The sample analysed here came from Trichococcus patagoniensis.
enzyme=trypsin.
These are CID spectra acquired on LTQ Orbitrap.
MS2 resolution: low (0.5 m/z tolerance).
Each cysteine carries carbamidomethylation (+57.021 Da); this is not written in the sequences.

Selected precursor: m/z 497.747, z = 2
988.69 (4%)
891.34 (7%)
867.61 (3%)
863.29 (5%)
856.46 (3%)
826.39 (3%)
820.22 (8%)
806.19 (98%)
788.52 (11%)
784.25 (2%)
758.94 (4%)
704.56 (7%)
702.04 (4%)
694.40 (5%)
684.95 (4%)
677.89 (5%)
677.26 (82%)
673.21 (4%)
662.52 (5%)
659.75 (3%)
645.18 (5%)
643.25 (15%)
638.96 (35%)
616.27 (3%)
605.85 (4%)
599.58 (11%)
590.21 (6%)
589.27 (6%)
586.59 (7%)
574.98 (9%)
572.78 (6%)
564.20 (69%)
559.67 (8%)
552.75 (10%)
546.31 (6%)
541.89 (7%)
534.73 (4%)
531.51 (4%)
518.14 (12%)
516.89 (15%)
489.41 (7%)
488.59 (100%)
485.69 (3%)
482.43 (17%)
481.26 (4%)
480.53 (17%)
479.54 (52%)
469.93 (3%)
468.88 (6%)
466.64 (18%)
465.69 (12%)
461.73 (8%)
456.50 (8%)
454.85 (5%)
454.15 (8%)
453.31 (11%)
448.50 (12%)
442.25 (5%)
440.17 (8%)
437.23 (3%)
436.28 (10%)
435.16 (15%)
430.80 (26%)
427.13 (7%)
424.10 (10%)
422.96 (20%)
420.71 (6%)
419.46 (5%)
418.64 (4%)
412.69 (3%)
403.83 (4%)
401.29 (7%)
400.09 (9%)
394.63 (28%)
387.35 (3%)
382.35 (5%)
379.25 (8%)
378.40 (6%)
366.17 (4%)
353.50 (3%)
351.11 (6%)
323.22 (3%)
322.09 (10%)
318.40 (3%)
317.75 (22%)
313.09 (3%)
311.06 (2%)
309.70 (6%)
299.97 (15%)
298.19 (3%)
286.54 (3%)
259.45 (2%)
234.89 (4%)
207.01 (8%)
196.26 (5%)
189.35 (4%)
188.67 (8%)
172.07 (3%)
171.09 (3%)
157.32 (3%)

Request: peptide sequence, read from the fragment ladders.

Precursor m/z = 497.747, charge = 2+, neutral mass = 993.479 Da.

y ladder, starting at 19.018 for water plus a proton, read from the C-terminus:
y2 322.09: +303.07 = perhaps F + R, or M(+15.99) + R (order unknown)
y3 435.16: +113.07 = L/I
y4 564.20: +129.04 = E
y5 677.26: +113.06 = L/I
y6 806.19: +128.93 = E
Whole peptide (MH+) minus the last y ion: 188.30 = perhaps G + M, or S + T (order unknown)

b series from the N-terminal end, starting value H+ (1.007):
b ion 673.21: +672.20 = a gap, not read here
b ion 820.22: +147.01 = a mass that would fit F, or M(+15.99)
Taking water and the last b ion from MH+ leaves 156.26 = R

What the steps support is <188.30>ELEL<147.01>R; they leave the rest open. L = Leu or Ile.

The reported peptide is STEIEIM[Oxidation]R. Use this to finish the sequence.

188.30 = ST (calculated 188.080)
147.01 = M[Oxidation] (calculated 147.035)
The peptide's calculated mass is 993.480 Da.

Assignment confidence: 99%
Ion assignments:
299.97 b3-H2O
322.09 y2
394.63 y6-H2O 2+
435.16 y3
488.59 precursor-H2O 2+
564.20 y4
673.21 b6
677.26 y5
806.19 y6
820.22 b7